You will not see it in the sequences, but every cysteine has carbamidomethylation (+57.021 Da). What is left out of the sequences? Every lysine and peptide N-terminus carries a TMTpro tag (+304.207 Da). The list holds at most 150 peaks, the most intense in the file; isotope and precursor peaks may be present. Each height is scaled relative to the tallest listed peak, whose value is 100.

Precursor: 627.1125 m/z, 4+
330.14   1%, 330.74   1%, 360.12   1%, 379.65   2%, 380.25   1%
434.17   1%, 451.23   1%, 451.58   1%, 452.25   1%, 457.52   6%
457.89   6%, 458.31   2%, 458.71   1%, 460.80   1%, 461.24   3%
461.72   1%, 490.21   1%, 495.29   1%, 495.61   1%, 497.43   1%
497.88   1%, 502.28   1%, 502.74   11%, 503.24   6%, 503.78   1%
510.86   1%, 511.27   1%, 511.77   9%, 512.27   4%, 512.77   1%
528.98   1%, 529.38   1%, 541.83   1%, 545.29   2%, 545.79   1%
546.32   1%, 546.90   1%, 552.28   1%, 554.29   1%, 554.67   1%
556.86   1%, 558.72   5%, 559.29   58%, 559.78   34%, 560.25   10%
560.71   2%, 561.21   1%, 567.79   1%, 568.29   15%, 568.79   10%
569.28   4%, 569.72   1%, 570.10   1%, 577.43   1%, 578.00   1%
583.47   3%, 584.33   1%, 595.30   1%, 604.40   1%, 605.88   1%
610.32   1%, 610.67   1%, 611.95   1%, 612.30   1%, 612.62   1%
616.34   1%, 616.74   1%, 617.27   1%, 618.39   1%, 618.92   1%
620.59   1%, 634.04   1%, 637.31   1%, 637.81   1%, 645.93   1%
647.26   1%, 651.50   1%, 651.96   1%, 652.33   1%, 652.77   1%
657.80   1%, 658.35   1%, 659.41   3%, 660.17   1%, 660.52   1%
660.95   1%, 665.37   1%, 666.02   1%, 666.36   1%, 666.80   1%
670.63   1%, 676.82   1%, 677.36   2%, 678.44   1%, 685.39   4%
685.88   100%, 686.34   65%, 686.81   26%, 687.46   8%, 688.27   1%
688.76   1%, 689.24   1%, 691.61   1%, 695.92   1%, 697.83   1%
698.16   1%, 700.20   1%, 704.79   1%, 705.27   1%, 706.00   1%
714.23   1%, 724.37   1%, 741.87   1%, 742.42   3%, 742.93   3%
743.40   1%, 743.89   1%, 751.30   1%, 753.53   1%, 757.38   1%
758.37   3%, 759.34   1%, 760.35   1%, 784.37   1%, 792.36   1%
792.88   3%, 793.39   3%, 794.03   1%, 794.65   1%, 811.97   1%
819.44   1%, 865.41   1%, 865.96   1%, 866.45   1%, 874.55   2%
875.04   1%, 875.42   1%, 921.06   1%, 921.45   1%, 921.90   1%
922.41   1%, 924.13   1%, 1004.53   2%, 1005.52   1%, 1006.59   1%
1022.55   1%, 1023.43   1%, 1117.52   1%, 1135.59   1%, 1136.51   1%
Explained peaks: {"457.89": "y9³⁺", "503.24": "a2", "511.77": "b6²⁺", "568.29": "b7²⁺", "583.47": "y12³⁺", "659.41": "b3", "685.88": "y9²⁺", "742.42": "y10²⁺", "758.37": "b4", "759.34": "b4 M+1", "792.88": "y11²⁺"}
Peptide candidates:
1. EPQVYTLPPPREELTK (90%)
Formula: C102[13C]14H187N23[15N]4O33; Precursor mass error: +2.9 ppm; Bonds covered: 5 of 15; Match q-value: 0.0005; Observed mass: 2504.421 Da

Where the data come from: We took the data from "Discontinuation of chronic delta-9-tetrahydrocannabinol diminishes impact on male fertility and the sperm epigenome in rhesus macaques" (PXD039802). The sample comes from Macaca mulatta. The sample: run type: fraction series; material: seminal fluid; mixed conditions: pre-THC, moderate THC, heavy THC and post-discontinuation samples plus pooled reference. Digest: trypsin. Measured on Orbitrap Fusion. MS2 resolution: low (0.5 m/z tolerance).